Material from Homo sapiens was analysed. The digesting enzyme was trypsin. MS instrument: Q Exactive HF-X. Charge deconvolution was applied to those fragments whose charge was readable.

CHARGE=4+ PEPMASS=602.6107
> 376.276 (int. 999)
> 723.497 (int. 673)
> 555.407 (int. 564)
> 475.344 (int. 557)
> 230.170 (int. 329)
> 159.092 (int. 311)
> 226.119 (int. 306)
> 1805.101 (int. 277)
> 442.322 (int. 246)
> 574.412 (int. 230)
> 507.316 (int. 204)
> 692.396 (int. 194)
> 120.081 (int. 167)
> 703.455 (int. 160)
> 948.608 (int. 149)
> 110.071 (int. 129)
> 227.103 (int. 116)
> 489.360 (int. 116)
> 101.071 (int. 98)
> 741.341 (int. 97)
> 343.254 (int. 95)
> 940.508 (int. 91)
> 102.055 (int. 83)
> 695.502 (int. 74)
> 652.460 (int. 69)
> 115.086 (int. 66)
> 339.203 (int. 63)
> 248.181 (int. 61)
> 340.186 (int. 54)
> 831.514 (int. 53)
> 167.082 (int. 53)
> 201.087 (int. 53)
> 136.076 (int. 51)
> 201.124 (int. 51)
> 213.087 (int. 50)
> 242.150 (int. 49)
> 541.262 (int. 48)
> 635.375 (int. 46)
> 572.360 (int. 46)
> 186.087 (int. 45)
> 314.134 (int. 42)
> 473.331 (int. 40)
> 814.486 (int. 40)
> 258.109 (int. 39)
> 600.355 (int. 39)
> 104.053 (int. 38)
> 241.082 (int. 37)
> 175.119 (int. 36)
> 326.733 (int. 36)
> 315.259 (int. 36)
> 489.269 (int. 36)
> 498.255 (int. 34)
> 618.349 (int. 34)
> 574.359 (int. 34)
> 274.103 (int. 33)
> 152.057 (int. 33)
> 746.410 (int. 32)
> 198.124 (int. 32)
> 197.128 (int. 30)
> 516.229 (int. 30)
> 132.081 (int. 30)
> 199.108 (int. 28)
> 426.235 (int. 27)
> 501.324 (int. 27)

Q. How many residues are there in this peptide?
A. Residues: 18.

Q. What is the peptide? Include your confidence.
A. [TMT6plex]-LVLPAPQISDAELQEVVK[TMT6plex], probability 0.99

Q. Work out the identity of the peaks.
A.
101.071	imm(Q)
102.055	imm(E)
198.124	int(PQ-CO)
201.087	int(AE)
201.124	int(IS)
226.119	int(PQ)
230.170	intact tag
242.150	int(QI)
258.109	int(QE)
274.103	int(SDA)
315.259	a1
339.203	int(PQI)
343.254	b1
376.276	y1
426.235	int(PQIS)
442.322	b2
475.344	y2
541.262	int(PQISD)
555.407	b3
574.412	y3
652.460	b4
695.502	a5
703.455	y4
723.497	b5
814.486	y5-NH3
831.514	y5
948.608	b7

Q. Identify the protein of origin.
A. Cell division cycle 5-like protein (CDC5L, Q99459), residues 295 to 312.